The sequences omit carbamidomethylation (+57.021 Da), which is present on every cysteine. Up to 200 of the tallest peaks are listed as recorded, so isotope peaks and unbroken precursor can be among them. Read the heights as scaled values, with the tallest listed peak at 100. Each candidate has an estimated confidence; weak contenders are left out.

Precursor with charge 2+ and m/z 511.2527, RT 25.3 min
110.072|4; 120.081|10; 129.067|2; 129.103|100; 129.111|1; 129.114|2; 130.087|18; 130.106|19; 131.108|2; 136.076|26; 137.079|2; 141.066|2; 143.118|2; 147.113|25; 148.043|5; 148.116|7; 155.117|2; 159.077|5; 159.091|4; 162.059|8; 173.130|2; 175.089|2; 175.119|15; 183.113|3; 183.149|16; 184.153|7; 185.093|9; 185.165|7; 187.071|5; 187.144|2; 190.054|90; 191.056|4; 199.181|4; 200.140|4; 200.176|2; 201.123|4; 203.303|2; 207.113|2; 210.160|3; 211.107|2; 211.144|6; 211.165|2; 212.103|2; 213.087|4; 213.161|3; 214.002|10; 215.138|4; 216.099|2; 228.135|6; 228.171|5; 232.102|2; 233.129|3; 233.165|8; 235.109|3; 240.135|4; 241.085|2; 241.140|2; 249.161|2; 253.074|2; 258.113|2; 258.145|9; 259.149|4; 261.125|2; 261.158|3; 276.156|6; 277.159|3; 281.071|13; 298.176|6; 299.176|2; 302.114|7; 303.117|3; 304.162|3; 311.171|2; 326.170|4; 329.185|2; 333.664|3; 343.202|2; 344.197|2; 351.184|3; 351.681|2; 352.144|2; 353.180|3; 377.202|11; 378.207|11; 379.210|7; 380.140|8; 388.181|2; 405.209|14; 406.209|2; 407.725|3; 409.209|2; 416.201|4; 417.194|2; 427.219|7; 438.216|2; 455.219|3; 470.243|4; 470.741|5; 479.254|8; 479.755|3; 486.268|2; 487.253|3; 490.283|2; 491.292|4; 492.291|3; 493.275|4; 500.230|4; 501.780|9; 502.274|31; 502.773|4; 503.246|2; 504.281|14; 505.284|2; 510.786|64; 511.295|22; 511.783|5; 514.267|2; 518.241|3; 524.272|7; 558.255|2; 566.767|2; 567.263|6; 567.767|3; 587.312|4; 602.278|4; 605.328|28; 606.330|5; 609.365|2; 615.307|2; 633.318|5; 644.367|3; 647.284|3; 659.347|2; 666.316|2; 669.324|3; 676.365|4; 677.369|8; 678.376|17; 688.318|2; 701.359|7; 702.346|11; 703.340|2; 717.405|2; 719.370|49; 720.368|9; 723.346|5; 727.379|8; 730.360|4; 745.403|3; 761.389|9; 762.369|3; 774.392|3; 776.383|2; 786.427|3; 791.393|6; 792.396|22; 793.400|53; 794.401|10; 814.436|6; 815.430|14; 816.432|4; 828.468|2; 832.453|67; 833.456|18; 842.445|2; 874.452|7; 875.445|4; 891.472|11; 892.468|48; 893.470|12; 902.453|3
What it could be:
1. [Acetyl]-M[Oxidation]LNTVTER, 99%
Calculated mass: 1020.4910 Da; Precursor error: -0.1 ppm; Share of listed intensity explained: 29%; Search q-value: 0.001; Order not shown by the fragments: none
Ion assignments: 129.114 = imm R; 162.059 = a1; 175.119 = y1; 190.054 = b1; 191.056 = b1 isotope; 304.162 = y2; 311.171 = internal LNT-H2O; 329.185 = internal LNT; 351.184 = y6-H2O++; 353.180 = b3-CH4SO; 388.181 = y3-NH3; 405.209 = y3; 406.209 = y3 isotope; 407.725 = y7-H2O++; 479.254 = p-CH4SO++; 479.755 = p-CH4SO++ isotope; 486.268 = y4-H2O; 487.253 = y4-NH3; 504.281 = y4; 505.284 = y4 isotope; 587.312 = y5-H2O; 605.328 = y5; 606.330 = y5 isotope; 701.359 = y6-H2O; 702.346 = y6-NH3; 719.370 = y6; 720.368 = y6 isotope; 814.436 = y7-H2O; 815.430 = y7-NH3; 816.432 = y7-NH3 isotope; 832.453 = y7; 833.456 = y7 isotope

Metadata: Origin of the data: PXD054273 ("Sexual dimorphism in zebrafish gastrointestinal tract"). The origin of the sample is Danio rerio. Recorded for this sample: material: gastrointestinal tract. The protein sample was treated with trypsin for digestion. These are HCD spectra acquired on Q Exactive HF.